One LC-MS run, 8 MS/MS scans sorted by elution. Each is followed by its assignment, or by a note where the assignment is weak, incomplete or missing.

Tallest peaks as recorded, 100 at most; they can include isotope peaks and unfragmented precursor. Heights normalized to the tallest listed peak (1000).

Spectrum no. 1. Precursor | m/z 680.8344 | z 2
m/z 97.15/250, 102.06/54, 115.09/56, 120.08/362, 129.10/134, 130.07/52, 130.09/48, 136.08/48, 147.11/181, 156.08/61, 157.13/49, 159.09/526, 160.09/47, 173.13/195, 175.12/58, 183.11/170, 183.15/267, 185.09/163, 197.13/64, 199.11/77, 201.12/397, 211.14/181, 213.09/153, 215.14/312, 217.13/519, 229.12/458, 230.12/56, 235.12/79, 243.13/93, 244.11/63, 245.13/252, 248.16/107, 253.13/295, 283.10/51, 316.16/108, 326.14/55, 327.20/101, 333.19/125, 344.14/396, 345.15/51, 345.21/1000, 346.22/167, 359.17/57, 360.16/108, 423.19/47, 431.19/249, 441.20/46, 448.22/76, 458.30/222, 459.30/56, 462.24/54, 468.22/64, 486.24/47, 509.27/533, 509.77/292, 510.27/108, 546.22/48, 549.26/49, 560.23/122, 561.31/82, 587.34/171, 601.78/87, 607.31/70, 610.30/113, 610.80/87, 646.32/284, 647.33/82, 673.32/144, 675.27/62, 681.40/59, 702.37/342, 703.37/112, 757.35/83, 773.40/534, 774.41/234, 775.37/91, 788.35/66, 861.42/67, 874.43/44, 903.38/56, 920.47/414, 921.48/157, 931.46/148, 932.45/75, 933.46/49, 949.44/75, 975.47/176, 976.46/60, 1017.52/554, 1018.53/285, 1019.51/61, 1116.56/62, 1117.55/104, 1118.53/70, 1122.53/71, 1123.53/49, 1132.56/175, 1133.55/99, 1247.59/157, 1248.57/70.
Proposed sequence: EIWGVEPSWEK via the M+1 peak
Reliability: 98%
Other candidates: -
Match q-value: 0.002
Peak identities: [(102.06, "a1"), (129.10, "y1-H2O"), (130.09, "y1-NH3"), (147.11, "y1"), (159.09, "immonium W"), (160.09, "immonium W M+1"), (215.14, "a2"), (243.13, "b2"), (462.24, "y3"), (468.22, "b4-H2O"), (486.24, "b4"), (549.26, "y4"), (646.32, "y5"), (647.33, "y5 M+1"), (757.35, "y6-H2O"), (775.37, "y6"), (874.43, "y7"), (931.46, "y8"), (932.45, "y8 M+1"), (933.46, "y8 M+2"), (1117.55, "y9")]

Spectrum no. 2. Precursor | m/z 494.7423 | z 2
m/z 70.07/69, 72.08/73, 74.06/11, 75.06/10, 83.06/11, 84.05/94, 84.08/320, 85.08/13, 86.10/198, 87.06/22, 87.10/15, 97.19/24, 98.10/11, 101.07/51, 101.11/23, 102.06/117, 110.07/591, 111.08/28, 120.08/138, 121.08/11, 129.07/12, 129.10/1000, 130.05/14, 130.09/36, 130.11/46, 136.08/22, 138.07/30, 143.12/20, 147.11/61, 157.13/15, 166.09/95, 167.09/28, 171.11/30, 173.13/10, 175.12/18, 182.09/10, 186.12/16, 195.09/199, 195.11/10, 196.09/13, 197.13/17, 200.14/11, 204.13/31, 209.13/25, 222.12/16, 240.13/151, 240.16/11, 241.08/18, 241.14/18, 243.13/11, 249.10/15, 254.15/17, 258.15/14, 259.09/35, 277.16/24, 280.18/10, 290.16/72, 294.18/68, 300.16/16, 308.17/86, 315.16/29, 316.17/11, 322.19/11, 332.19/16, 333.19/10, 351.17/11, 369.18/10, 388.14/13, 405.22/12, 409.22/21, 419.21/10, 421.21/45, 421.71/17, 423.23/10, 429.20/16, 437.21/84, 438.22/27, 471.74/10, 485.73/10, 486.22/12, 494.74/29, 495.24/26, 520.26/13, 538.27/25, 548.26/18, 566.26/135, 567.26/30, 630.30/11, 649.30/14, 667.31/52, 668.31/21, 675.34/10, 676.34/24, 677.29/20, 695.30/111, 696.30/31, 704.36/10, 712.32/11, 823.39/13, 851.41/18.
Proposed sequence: no peptide assigned

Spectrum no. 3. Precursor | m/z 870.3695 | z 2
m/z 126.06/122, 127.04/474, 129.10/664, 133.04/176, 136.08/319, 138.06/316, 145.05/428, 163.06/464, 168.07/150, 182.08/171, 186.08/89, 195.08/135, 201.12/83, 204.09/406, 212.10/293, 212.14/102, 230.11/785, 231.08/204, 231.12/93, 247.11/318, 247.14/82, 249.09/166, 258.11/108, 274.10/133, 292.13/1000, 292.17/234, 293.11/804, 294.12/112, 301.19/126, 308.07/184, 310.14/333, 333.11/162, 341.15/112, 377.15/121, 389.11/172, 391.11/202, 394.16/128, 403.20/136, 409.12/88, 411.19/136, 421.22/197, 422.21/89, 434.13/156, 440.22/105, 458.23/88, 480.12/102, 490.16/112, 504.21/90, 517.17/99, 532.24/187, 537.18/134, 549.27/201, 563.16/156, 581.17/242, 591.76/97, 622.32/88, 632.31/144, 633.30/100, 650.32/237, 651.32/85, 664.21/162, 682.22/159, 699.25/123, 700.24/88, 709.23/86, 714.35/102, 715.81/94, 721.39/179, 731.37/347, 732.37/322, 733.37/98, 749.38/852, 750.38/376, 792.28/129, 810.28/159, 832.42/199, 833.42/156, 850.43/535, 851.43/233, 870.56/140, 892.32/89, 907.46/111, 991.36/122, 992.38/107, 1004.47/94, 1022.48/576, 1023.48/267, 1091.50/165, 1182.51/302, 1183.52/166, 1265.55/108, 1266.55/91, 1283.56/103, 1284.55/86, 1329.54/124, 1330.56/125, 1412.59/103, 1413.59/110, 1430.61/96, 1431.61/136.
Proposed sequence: KYEQTVTGDC(+57.02)M(+15.99)TQY
Reliability: 99%
Other candidates: -
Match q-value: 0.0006
Peak identities: [(133.04, "immonium C(cam)"), (136.08, "immonium Y"), (182.08, "y1"), (274.10, "int TGD"), (292.13, "y2-H2O"), (292.17, "b2"), (293.11, "y2-NH3"), (294.12, "y2-NH3 M+1"), (310.14, "y2"), (377.15, "int M(+15.99)TQ"), (391.11, "int C(+57.02)M(+15.99)T-H2O"), (394.16, "y3-NH3"), (403.20, "b3-H2O"), (409.12, "int C(+57.02)M(+15.99)T"), (411.19, "y3"), (434.13, "int TGDC(+57.02)"), (458.23, "int EQTV"), (480.12, "int GDC(+57.02)M(+15.99)"), (532.24, "b4-NH3"), (537.18, "int C(+57.02)M(+15.99)TQ"), (549.27, "b4"), (591.76, "b10²⁺"), (622.32, "a5"), (632.31, "b5-H2O"), (633.30, "b5-NH3"), (650.32, "b5"), (651.32, "b5 M+1"), (721.39, "a6"), (731.37, "b6-H2O"), (732.37, "b6-H2O M+1"), (733.37, "b6-H2O M+2"), (749.38, "b6"), (750.38, "b6 M+1"), (832.42, "b7-H2O"), (833.42, "b7-NH3"), (850.43, "b7"), (851.43, "b7 M+1"), (907.46, "b8"), (991.36, "y8"), (1004.47, "b9-H2O"), (1022.48, "b9"), (1023.48, "b9 M+1"), (1182.51, "b10"), (1183.52, "b10 M+1"), (1265.55, "b11-CH4SO"), (1266.55, "b11-CH4SO M+1"), (1329.54, "b11"), (1412.59, "b12-H2O"), (1413.59, "b12-NH3"), (1430.61, "b12"), (1431.61, "b12 M+1")]

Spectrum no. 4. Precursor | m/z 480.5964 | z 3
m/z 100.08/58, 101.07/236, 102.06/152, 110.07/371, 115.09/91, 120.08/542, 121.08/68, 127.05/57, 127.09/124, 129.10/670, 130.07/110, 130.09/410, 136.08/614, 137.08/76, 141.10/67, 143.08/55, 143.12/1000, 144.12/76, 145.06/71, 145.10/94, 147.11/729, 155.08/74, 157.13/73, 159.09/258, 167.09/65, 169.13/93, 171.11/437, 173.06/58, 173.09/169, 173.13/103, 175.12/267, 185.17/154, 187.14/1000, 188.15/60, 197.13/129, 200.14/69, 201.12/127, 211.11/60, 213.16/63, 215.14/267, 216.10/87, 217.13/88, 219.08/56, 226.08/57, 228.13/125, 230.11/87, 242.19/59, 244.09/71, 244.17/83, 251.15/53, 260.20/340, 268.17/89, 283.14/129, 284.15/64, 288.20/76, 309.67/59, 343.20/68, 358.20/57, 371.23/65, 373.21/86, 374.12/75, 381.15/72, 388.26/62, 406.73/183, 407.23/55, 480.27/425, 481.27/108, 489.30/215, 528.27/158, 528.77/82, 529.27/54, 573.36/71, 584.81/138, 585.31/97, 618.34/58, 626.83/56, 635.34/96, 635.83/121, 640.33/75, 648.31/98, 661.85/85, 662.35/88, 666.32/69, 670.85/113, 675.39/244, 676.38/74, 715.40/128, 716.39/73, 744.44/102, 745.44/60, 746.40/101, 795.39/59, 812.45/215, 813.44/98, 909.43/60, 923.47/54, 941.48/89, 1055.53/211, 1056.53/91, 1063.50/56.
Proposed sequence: no peptide assigned

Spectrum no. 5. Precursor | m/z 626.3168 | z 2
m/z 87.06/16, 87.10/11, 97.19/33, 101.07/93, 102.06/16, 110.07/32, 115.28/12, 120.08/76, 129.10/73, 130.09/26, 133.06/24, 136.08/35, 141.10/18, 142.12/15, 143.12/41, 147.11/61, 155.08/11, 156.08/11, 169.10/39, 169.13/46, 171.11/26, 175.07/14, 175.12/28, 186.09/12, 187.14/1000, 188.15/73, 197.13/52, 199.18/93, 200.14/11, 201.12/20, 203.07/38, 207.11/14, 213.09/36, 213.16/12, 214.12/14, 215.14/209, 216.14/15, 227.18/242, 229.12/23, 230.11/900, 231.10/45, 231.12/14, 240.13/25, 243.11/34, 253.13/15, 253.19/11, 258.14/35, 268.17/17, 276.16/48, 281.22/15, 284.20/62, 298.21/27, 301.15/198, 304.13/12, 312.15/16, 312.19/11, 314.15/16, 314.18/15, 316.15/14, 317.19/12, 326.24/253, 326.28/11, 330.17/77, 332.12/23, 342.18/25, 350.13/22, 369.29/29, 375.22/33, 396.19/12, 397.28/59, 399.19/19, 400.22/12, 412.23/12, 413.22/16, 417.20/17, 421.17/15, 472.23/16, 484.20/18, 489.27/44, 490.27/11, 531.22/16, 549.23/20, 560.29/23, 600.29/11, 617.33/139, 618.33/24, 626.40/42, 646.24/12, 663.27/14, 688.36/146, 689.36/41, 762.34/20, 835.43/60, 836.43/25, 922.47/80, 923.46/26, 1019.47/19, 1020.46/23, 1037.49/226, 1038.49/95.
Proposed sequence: unidentified

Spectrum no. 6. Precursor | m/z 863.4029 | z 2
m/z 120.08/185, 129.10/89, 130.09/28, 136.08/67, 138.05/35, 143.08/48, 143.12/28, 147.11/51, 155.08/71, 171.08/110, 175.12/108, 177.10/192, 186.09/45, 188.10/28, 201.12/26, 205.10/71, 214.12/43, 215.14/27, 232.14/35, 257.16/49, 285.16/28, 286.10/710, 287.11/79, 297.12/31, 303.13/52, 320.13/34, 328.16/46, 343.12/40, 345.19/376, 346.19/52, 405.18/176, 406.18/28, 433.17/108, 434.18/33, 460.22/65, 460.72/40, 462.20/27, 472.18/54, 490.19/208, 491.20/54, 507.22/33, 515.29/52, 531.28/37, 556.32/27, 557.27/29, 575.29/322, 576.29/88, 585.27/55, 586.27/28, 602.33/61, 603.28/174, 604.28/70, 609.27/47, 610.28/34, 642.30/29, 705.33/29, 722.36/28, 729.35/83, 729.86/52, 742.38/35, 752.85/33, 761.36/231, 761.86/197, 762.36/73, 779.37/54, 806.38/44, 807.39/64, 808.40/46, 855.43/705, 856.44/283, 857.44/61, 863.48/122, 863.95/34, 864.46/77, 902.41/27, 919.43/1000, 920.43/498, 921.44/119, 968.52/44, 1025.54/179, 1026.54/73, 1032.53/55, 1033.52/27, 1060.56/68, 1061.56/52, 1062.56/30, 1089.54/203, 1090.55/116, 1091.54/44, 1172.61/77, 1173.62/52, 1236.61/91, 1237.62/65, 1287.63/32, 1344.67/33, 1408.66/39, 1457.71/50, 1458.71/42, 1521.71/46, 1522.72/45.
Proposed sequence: GFP(+15.99)GDFGLP(+15.99)GM(+15.99)SGLP(+15.99)GR
Reliability: 90%
Other candidates: -
Peak identities: [(120.08, "immonium F"), (143.08, "int P(+15.99)G-CO"), (171.08, "int P(+15.99)G"), (175.12, "y1"), (177.10, "a2"), (205.10, "b2"), (232.14, "y2"), (286.10, "int P(+15.99)GD"), (287.11, "int P(+15.99)GD M+1"), (320.13, "int GDF"), (328.16, "y3-NH3"), (345.19, "y3"), (346.19, "y3 M+1"), (405.18, "int M(+15.99)SGL"), (433.17, "int FP(+15.99)GD"), (434.18, "int FP(+15.99)GD M+1"), (460.22, "y9²⁺"), (460.72, "y9²⁺ M+1"), (462.20, "a5"), (472.18, "b5-H2O"), (490.19, "b5"), (491.20, "b5 M+1"), (515.29, "y5"), (602.33, "y6"), (603.28, "int P(+15.99)GDFGL"), (604.28, "int P(+15.99)GDFGL M+1"), (742.38, "y8-CH4SO"), (752.85, "y15-NH3²⁺"), (761.36, "y15²⁺"), (761.86, "y15²⁺ M+1"), (762.36, "y15²⁺ M+2"), (806.38, "y8"), (855.43, "y9-CH4SO"), (856.44, "y9-CH4SO M+1"), (857.44, "y9-CH4SO M+2"), (902.41, "b9-H2O"), (919.43, "y9"), (920.43, "y9 M+1"), (921.44, "y9 M+2"), (968.52, "y10-CH4SO"), (1025.54, "y11-CH4SO"), (1026.54, "y11-CH4SO M+1"), (1032.53, "y10"), (1033.52, "y10 M+1"), (1089.54, "y11"), (1090.55, "y11 M+1"), (1091.54, "y11 M+2"), (1172.61, "y12-CH4SO"), (1173.62, "y12-CH4SO M+1"), (1236.61, "y12"), (1237.62, "y12 M+1"), (1287.63, "y13-CH4SO"), (1344.67, "y14-CH4SO"), (1408.66, "y14"), (1457.71, "y15-CH4SO"), (1458.71, "y15-CH4SO M+1"), (1521.71, "y15"), (1522.72, "y15 M+1")]

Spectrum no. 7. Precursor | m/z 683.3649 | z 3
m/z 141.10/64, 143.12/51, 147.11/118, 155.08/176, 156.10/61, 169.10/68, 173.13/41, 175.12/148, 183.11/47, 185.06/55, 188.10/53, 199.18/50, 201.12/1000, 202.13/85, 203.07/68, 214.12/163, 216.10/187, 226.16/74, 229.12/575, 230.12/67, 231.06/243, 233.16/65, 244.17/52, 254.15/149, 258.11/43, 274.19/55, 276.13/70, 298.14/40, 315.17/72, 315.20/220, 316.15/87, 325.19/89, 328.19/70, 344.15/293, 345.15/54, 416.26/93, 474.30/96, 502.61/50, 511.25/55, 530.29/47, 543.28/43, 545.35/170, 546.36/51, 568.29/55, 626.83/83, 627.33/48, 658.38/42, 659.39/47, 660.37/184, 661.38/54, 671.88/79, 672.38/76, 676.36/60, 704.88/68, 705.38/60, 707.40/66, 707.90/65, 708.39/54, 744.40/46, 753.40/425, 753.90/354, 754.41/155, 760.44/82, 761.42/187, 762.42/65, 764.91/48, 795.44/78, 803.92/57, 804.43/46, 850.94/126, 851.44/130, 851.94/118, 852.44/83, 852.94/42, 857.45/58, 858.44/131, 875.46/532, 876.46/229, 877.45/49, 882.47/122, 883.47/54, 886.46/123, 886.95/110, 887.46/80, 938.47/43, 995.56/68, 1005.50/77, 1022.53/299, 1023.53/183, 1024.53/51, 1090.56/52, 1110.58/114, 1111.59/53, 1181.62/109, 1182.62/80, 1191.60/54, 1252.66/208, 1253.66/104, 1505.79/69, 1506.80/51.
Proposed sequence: DIVNTPGVAADLSHIETPAK
Reliability: 98%
Other candidates: -
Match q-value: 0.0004
Peak identities: [(147.11, "y1"), (201.12, "a2"), (202.13, "a2 M+1"), (229.12, "b2"), (230.12, "b2 M+1"), (254.15, "int PGV"), (258.11, "int AAD"), (298.14, "int DLS-H2O"), (315.17, "int VNT"), (315.20, "y3"), (316.15, "int DLS"), (325.19, "int PGVA"), (328.19, "b3"), (416.26, "y4"), (511.25, "int PGVAAD"), (543.28, "b5"), (626.83, "y12²⁺"), (627.33, "y12²⁺ M+1"), (658.38, "y6"), (676.36, "y13²⁺"), (704.88, "y14²⁺"), (705.38, "y14²⁺ M+1"), (744.40, "y15-H2O²⁺"), (753.40, "y15²⁺"), (753.90, "y15²⁺ M+1"), (754.41, "y15²⁺ M+2"), (795.44, "y7"), (803.92, "y16²⁺"), (804.43, "y16²⁺ M+1"), (858.44, "b17-H2O²⁺"), (882.47, "y8"), (883.47, "y8 M+1"), (995.56, "y9"), (1024.53, "precursor²⁺"), (1110.58, "y10"), (1111.59, "y10 M+1"), (1181.62, "y11"), (1182.62, "y11 M+1"), (1252.66, "y12"), (1253.66, "y12 M+1"), (1505.79, "y15"), (1506.80, "y15 M+1")]

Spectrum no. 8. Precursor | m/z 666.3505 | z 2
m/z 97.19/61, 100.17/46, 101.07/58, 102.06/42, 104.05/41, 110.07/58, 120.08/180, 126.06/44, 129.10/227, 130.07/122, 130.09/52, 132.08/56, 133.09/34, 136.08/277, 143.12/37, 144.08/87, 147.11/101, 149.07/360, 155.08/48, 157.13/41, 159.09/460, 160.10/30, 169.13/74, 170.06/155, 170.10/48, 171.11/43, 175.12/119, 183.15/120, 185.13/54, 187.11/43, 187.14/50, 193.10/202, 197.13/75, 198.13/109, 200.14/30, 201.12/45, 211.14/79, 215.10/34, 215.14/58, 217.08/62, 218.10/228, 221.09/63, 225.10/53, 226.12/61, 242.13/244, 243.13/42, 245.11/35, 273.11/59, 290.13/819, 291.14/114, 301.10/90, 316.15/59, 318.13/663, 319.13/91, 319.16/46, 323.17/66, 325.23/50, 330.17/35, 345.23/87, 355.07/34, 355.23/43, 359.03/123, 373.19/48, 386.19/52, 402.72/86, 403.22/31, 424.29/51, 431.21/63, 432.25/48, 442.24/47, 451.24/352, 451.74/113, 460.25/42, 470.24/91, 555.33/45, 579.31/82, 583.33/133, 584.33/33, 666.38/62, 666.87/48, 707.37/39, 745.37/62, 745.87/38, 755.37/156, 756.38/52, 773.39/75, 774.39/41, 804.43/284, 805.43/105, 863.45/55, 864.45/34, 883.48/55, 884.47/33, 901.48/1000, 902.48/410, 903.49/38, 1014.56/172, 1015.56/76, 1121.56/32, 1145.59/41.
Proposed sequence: WMLPPQFLGDK
Reliability: 99%
Other candidates: -
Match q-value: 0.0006
Peak identities: [(101.07, "immonium Q"), (104.05, "immonium M"), (120.08, "immonium F"), (129.10, "y1-H2O"), (130.09, "y1-NH3"), (143.12, "int LG-CO"), (147.11, "y1"), (159.09, "immonium W"), (160.10, "immonium W M+1"), (171.11, "int LG"), (183.15, "int LP-CO"), (211.14, "int LP"), (226.12, "int PQ"), (245.11, "y2-NH3"), (290.13, "a2"), (291.14, "a2 M+1"), (318.13, "b2"), (319.13, "b2 M+1"), (319.16, "y3"), (323.17, "int PPQ"), (373.19, "int PQF"), (402.72, "y7²⁺"), (403.22, "y7²⁺ M+1"), (431.21, "b3"), (432.25, "y4"), (442.24, "y8-H2O²⁺"), (451.24, "y8²⁺"), (451.74, "y8²⁺ M+1"), (470.24, "int PPQF"), (579.31, "y5"), (583.33, "int PPQFL"), (584.33, "int PPQFL M+1"), (707.37, "y6"), (804.43, "y7"), (805.43, "y7 M+1"), (901.48, "y8"), (902.48, "y8 M+1"), (903.49, "y8 M+2"), (1014.56, "y9"), (1015.56, "y9 M+1"), (1145.59, "y10")]

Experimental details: Digest: trypsin. These spectra were measured on Q Exactive HF.